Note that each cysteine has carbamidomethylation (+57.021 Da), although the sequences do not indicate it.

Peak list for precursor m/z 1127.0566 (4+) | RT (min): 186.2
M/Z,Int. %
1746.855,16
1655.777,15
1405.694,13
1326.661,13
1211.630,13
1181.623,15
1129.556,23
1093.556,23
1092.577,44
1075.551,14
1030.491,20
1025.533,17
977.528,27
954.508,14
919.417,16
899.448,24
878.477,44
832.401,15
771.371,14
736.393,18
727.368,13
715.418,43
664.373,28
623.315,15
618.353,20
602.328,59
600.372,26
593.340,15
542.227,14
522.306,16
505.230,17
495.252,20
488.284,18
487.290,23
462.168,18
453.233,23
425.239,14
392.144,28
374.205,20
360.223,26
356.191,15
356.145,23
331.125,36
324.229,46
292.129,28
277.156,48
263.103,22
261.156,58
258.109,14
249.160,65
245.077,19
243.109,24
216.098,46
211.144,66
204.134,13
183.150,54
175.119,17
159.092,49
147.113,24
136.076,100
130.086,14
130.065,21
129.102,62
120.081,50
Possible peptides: {"YLPILSASSDQMVIFDEIYQEGMKPEEWIDVYLNQVNK": "strong"}
Modified residues: none
Error: +2.5 ppm
Share of listed intensity explained: 72%
Cleavages seen: 15 of 37
Protein: Conjugal transfer protein (pilX4, B1VJ47)
Protein positions: 884-921
Taxon: Proteus mirabilis
Observed mass: 4504.197 Da
Order taken from the database: Y1-L2, S6-V13, I14-K24, P25-I29
Matched peaks:
- 120.08: Imm-F
- 129.10: y1-H2O
- 130.09: y1-NH3
- 136.08: Imm-Y
- 147.11: y1
- 159.09: Imm-W
- 183.15: LP-CO internal
- 211.14: LP internal
- 243.11: NQ internal
- 245.08: DE internal
- 249.16: a2
- 258.11: QE internal
- 261.16: y2
- 263.10: FD internal
- 277.16: b2
- 292.13: YQ internal
- 324.23: LPI internal
- 331.13: SDQ internal
- 356.15: PEE internal
- 356.19: b3-H2O
- 360.22: y3
- 374.21: b3
- 392.14: FDE internal
- 462.17: SDQM internal
- 487.29: b4
- 488.28: y4
- 505.23: IFDE internal
- 542.23: PEEW internal
- 600.37: b5
- 602.33: y5
- 715.42: y6
- 878.48: y7
- 977.53: y8
- 1075.55: y9-NH3
- 1092.58: y9
- 1405.69: b13
- 1746.86: y14

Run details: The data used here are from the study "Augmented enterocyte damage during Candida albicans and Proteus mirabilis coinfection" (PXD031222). The study's record names Candida albicans and Proteus mirabilis HI4320. Pellets were bead-beaten in SDS lysis buffer; supernatants were concentrated on C4 SPE. Proteins were reduced, alkylated, acetone-precipitated and digested with trypsin/LysC. Nano-LC on a 50 cm C18 column, positive ESI, Q Exactive HF data-dependent Top15 HCD, label-free. The sample: strain: HI4320; medium: KBM cell culture medium; treatment: none (unconditioned medium); time: 5 h. The digestion used trypsin. Measurements were performed with Q Exactive HF as the instrument.